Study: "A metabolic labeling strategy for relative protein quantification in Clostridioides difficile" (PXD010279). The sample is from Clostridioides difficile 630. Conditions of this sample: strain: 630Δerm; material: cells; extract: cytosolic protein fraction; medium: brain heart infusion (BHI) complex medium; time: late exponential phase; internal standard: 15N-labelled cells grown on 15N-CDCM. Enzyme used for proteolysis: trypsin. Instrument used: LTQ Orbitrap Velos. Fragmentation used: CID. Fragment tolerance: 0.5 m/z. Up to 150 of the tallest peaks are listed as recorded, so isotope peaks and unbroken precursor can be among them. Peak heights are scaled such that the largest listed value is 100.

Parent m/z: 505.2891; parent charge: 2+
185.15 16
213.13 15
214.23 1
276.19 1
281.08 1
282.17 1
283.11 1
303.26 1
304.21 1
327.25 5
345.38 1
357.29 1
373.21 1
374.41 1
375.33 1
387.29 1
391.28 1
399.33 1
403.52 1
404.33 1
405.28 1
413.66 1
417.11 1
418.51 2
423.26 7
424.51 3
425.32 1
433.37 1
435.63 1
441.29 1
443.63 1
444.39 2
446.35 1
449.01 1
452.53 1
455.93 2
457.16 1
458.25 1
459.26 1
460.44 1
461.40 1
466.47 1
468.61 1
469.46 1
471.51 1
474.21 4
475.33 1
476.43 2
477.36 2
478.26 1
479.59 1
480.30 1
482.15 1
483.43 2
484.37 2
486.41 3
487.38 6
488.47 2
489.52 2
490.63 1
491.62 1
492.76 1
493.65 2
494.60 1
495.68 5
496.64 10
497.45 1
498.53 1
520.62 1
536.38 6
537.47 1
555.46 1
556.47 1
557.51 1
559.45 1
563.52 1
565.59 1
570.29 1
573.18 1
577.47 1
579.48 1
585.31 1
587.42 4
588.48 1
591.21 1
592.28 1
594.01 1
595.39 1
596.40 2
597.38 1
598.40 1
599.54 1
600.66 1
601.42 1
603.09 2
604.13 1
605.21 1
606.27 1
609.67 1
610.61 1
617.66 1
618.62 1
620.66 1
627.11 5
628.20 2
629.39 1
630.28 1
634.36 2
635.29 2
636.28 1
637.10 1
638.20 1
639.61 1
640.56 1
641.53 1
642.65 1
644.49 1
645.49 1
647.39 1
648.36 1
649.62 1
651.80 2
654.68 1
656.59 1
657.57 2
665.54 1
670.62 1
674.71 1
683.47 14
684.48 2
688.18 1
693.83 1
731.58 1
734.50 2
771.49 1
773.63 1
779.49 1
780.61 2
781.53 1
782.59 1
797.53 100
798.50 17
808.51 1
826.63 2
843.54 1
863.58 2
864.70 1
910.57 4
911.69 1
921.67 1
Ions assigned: 423.26 y3 +FEK | 536.38 y4 +L | 683.47 y5 +F | 797.53 y6 +N | 910.57 y7 +I | 213.13 b2 +VI | 327.25 b3 +N | 474.21 b4 +F | 587.42 b5 +L | 863.58 b7 +FE | 185.15 a2 | 496.64 prec-H2O++ | 475.33 b4 isotope | 537.47 y4 isotope | 588.48 b5 isotope | 684.48 y5 isotope | 798.50 y6 isotope | 864.70 b7 isotope | 911.69 y7 isotope
Top candidate: VINFLFEK
Conf.: near certain
Modifications: none; Elemental formula: C50H76N10O12; Calculated monoisotopic mass: 1008.5644 Da; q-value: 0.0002; Protein's organism: Clostridioides difficile; Precursor neutral mass: 1008.564 Da